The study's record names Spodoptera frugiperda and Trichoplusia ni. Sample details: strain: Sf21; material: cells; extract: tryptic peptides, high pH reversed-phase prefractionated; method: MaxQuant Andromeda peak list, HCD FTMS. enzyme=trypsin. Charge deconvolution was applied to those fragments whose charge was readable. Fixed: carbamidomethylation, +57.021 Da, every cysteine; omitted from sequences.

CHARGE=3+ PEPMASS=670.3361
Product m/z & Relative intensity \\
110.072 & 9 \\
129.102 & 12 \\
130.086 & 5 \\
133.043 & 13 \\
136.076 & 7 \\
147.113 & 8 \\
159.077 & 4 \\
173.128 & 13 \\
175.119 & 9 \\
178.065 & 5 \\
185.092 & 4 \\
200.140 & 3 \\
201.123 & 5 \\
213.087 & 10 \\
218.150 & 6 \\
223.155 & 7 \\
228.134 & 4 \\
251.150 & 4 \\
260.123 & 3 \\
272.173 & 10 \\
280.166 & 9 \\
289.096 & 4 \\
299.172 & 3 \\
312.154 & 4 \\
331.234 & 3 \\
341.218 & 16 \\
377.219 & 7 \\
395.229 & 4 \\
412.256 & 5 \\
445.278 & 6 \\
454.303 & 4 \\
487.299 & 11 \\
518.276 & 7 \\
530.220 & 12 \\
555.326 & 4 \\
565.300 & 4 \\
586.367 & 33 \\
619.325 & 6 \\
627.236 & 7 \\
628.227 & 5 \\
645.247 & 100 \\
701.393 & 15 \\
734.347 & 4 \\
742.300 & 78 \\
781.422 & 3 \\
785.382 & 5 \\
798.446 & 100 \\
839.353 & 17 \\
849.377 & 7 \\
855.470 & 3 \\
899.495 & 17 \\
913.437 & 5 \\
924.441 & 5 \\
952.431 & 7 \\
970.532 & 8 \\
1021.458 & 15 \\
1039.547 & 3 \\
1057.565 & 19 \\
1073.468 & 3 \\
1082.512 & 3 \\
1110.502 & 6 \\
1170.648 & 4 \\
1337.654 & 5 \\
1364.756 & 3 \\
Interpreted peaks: 175.119 (y1); 272.173 (y2); 487.299 (y4); 586.367 (y5); 701.393 (y6); 798.446 (y7); 899.495 (y8); 970.532 (y9); 1057.565 (y10); 1170.648 (y11); 1364.756 (y13); 530.220 (b4); 645.247 (b5); 742.300 (b6); 839.353 (b7); 952.431 (b8); 1110.502 (b10); 781.422 (y7-NH3); 1039.547 (y10-H2O); 627.236 (b5-H2O); 628.227 (b5-NH3); 1021.458 (b9-H2O); 924.441 (a8); 1082.512 (a10); 159.077 (int(SA)); 173.128 (int(LS-CO)); 185.092 (int(DP-CO)); 201.123 (int(LS)); 213.087 (int(DP)); 260.123 (int(SAT)); 312.154 (int(PDV)); 395.229 (int(PPLS)); 412.256 (int(VSKP))
Peptide: REEDDPPLSATPDVSKPR, very strong
Chemical formula: C84H137N25O32 | Monoisotopic mass: 2007.9861 Da | Matched intensity: 74% | Protein match: LOW QUALITY PROTEIN: enhancer of mRNA-decapping protein 4 (LOC118273582, A0A9R0ENE5) | Taxon: Spodoptera frugiperda